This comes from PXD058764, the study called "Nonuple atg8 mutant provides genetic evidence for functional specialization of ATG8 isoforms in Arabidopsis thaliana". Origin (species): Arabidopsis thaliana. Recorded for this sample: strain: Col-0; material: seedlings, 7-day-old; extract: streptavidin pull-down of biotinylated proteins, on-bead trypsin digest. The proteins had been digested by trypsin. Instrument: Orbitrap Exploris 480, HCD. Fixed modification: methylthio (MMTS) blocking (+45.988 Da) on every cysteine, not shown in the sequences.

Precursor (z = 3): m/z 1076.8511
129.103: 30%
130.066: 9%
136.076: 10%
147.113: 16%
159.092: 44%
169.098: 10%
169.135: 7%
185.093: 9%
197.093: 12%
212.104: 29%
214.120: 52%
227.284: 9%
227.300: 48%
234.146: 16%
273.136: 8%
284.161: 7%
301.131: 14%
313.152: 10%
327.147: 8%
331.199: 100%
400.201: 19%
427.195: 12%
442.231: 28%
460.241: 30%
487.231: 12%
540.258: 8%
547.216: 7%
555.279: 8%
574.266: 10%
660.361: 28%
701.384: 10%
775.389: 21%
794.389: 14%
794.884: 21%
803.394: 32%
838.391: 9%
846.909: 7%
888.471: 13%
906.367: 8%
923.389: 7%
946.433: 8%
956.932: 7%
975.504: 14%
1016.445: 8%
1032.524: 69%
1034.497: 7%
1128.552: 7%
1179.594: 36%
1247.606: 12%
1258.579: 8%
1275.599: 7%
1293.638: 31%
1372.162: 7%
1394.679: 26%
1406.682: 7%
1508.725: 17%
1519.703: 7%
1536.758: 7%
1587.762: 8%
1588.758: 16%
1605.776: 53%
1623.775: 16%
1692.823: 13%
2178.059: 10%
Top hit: VNWSASDYKPVSTTSPNTNFGSLDSIEPSK [99%]
Monoisotopic mass: 3227.5259 Da; Mass error: +1.7 ppm; Backbone bonds with an ion: 21 of 29; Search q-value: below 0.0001; Precursor neutral mass: 3227.531 Da
Fragment matches: 331.199 y3; 1032.524 y10; 1605.776 y15; 214.120 b2; 159.092 imm. W; 1179.594 y11; 803.394 y15++; 1293.638 y12; 460.241 y4; 129.103 y1-H2O; 212.104 int. PN; 660.361 y6; 442.231 y4-H2O; 1394.679 y13; 794.884 y15-NH3++; 775.389 y7; 400.201 b3; 1508.725 y14; 1588.758 y15-NH3; 1623.775 b15; 147.113 y1; 234.146 y2; 975.504 y9; 794.389 y15-H2O++; 301.131 int. NW; 888.471 y8; 1692.823 y16; 197.093 b2-NH3; 427.195 int. PNTN; 487.231 b4; 1247.606 b11; 574.266 int. PNTNF; 313.152 int. PNT; 136.076 imm. Y; 2178.059 y21; 838.391 y16-NH3++; 185.093 int. SP; 273.136 int. NW-CO; 906.367 b8-NH3; 540.258 b5-H2O; 1587.762 y15-H2O; 1519.703 b14-NH3; 846.909 y16++; 1406.682 y27-NH3++; 1536.758 b14; 284.161 int. PVS; 923.389 b8